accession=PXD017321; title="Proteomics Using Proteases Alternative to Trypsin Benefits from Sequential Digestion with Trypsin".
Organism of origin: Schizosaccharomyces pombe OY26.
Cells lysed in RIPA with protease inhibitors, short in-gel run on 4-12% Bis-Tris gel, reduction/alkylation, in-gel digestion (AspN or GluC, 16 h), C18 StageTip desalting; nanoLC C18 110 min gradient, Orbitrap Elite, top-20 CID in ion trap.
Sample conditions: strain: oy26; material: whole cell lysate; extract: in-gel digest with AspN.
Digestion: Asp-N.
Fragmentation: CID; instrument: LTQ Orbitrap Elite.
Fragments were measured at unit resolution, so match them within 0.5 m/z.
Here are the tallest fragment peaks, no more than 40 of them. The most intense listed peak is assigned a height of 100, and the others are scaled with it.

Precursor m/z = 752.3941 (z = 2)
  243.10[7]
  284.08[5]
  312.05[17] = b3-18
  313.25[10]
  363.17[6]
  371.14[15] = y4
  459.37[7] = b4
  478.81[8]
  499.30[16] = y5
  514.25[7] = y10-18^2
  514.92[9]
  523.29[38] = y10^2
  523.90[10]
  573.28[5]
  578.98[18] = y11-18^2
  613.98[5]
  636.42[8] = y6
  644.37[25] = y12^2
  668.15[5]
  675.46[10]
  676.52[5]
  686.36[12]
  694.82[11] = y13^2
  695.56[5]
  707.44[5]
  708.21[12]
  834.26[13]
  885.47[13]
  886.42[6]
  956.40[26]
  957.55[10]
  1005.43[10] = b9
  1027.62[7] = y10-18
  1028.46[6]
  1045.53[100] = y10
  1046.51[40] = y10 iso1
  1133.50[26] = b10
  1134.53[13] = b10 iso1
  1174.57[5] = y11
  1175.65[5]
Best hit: DTLEPNTPHKPLAA (confidence 99%)
Error: +0.5 ppm
Share of listed intensity explained: 65%
Backbone bonds with an ion: 7 of 13
Organism: Schizosaccharomyces pombe
Observed mass: 1502.774 Da